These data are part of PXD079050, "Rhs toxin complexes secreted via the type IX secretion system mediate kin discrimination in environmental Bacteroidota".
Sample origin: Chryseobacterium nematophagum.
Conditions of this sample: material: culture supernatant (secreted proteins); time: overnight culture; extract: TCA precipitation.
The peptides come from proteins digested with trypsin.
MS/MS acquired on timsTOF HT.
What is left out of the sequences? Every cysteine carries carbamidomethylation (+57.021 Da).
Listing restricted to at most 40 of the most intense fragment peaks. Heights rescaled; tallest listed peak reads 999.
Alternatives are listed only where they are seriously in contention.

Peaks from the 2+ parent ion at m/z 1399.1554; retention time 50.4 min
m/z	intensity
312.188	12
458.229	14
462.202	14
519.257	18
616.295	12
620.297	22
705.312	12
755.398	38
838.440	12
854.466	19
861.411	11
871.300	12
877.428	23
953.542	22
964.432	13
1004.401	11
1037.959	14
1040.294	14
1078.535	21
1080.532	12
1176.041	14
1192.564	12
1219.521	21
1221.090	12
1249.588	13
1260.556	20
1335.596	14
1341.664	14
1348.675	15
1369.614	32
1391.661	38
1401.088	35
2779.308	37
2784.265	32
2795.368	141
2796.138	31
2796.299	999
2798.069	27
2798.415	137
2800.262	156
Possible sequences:
#1 DALLENVVVN(deam)DGVSDYTDGSITENTR [0.70]
Neutral mass: 2796.296 Da
Peak assignments:
519.257,y4
620.297,y5
877.428,y8
1249.588,y23 2+
1341.664,y25 2+
755.398,b7
854.466,b8
953.542,b9